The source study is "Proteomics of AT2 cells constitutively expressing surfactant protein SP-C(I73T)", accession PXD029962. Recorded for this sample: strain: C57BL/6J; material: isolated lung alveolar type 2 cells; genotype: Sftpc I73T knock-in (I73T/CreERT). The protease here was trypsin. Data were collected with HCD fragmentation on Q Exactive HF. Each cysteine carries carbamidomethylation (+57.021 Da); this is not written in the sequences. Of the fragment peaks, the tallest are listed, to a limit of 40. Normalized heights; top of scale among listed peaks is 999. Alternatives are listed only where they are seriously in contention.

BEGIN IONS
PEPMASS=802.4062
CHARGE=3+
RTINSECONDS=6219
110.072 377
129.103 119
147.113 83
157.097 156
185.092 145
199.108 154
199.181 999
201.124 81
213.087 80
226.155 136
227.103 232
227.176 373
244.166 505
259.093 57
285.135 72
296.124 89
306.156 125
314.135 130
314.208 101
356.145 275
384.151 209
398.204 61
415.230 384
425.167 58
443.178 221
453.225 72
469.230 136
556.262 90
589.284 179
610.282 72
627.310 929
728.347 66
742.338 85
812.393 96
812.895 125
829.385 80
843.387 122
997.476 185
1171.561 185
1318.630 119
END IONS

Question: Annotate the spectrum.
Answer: 147.113 -> y1 | 244.166 -> y2 | 415.230 -> y4 | 627.310 -> y6 | 742.338 -> y7 | 843.387 -> y8 | 1171.561 -> y12 | 1318.630 -> y13 | 728.347 -> y14^2 | 812.393 -> y16^2 | 227.176 -> b2 | 314.208 -> b3 | 129.103 -> y1-18 | 226.155 -> y2-18 | 398.204 -> y4-17 | 610.282 -> y6-17 | 199.181 -> a2 | 157.097 -> internal-SP-28 | 185.092 -> internal-SP | 199.108 -> internal-PE-28 | 201.124 -> internal-IS | 213.087 -> internal-DP | 227.103 -> internal-PE | 259.093 -> internal-EE | 285.135 -> internal-HF | 296.124 -> internal-SPE-18 | 306.156 -> internal-PAH | 314.135 -> internal-SPE | 356.145 -> internal-PEE | 384.151 -> internal-PDGN | 443.178 -> internal-SPEE | 453.225 -> internal-PAHF | 469.230 -> internal-PEEL | 110.072 -> immonium H | 812.895 -> y16^2 M+1

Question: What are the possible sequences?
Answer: LISPEELPAHFGGTLTDPDGNPK (99%)

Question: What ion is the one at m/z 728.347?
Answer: m/z 728.347 represents y14^2, namely the last 14 residues (HFGGTLTDPDGNPK), charge 2+.

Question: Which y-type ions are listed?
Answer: y1, y2, y4, y6, y7, y8, y12, y13, y14 and y16.

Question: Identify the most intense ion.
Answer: The ion observed at m/z 199.181 is a2. It represents the first 2 residues (LI), charge 1+, minus CO.

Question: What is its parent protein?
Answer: SEC14-like 3 (S. cerevisiae) (Sec14l3, Q5SQ27), residues 232 to 254.